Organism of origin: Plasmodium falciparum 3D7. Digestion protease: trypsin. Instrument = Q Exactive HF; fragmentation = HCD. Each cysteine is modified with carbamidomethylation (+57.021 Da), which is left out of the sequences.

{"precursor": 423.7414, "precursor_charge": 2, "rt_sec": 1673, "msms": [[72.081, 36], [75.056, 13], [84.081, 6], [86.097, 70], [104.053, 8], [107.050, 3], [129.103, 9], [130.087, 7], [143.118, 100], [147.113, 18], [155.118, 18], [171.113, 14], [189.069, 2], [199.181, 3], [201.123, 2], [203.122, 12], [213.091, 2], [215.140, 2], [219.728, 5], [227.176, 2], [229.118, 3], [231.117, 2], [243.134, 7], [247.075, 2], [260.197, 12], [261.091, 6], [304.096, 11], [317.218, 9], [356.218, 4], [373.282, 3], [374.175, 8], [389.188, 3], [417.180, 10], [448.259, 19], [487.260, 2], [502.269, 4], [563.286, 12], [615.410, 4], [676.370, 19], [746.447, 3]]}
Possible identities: {"GILDMGIK": 0.99}
Modified residues: none | Elemental formula: C37H67N9O11S | Error: +0.2 ppm | Backbone bonds with an ion: 6 of 7 | Source protein: Merozoite surface protein 9 (MSP9, Q8I5D2) | Location: 428-435 | Measured neutral mass: 845.468 Da | Residues the ladder does not order: G1-I2
Peak labels:
immonium K-NH3 84.081
immonium L/I 86.097
immonium M 104.053
y1-H2O 129.103
y1-NH3 130.087
a2 143.118
y1 147.113
b2 171.113
internal MG 189.069
internal IL-CO 199.181
internal LD-CO 201.123
internal IL 227.176
internal LD 229.118
internal DM 247.075
y2 260.197
internal DMG 304.096
y3 317.218
internal LDMG 417.180
y4 448.259
y5 563.286
y6 676.370